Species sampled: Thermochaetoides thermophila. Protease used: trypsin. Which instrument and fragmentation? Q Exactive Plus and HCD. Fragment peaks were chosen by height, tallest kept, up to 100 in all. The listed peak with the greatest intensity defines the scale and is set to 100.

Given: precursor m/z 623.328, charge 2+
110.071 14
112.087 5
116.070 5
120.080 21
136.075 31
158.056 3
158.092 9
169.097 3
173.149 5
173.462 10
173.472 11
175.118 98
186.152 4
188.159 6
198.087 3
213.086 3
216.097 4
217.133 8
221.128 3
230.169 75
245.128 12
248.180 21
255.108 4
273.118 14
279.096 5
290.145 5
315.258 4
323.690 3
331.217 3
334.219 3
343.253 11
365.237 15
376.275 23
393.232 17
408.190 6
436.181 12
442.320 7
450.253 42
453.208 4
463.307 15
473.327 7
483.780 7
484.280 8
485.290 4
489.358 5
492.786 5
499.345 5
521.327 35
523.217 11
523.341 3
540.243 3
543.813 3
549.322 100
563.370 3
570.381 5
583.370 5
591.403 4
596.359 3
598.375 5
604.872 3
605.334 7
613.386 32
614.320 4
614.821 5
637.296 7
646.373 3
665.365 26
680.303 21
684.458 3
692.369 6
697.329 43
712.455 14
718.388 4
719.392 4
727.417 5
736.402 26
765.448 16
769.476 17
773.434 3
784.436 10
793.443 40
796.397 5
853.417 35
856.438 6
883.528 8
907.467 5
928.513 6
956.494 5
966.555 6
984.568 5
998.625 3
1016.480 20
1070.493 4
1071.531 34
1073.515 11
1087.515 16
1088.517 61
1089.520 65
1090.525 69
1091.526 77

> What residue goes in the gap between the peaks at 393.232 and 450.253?
It works out to 57.021, which fits glycine (G) (residue mass 57.021).

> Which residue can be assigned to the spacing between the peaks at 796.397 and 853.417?
Delta = 57.020; match: glycine (G) (residue mass 57.021).

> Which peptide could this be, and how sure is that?
(+229.16)-YGVPFYDR (confidence 99%)

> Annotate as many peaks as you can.
imm(R-NH3) 112.087, imm(F) 120.080, imm(Y) 136.075, y1-NH3 158.092, y1 175.118, cleaved tag 230.169, y2-NH3 273.118, y2 290.145, a1 365.237, b1 393.232, internal-PFY 408.190, y3-NH3 436.181, b2 450.253, y3 453.208, a3 521.327, internal-PFYD 523.217, b3 549.322, p-H2O^2 614.320, p-H2O^2 13C 614.821, b4 646.373, y5-NH3 680.303, y5 697.329, a5 765.448, b5 793.443, y6 796.397, y7 853.417, b7 1071.531